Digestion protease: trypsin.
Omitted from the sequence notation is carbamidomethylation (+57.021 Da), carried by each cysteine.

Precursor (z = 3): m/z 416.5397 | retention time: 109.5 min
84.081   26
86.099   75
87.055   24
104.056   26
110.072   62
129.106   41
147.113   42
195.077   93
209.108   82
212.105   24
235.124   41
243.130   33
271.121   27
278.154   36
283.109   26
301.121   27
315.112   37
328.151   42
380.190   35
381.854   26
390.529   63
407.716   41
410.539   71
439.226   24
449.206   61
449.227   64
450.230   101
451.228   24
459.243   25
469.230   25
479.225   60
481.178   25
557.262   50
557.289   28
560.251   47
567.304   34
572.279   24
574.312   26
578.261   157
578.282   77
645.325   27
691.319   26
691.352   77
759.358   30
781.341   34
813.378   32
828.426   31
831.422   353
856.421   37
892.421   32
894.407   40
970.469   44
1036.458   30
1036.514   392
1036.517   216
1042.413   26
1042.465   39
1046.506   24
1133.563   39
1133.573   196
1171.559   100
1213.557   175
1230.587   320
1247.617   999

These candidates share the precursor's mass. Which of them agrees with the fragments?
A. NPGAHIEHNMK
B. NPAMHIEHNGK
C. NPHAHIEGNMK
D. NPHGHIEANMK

C
Matched b and y ions stand at 7 for A, 4 for B, 13 for C and 8 for D.

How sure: very high
Explained peaks: y1 (147.113) | y2 (278.154) | y4 (449.227) | y5 (578.261) | y6 (691.352) | y7 (828.426) | y8^2 (450.230) | y9 (1036.514) | y10 (1133.563) | y10^2 (567.304) | b2 (212.105) | b5 (557.262) | b8 (856.421) | b9 (970.469) | y1-18 (129.106) | y5-18 (560.251) | b2-17 (195.077) | a1 (87.055) | p-18^3 (410.539) | p (1247.617) | internal-EGN-18 (283.109) | internal-EGN (301.121) | internal-AHIE (451.228) | imm. K-17 (84.081) | imm. L/I (86.099) | imm. M (104.056) | imm. H (110.072)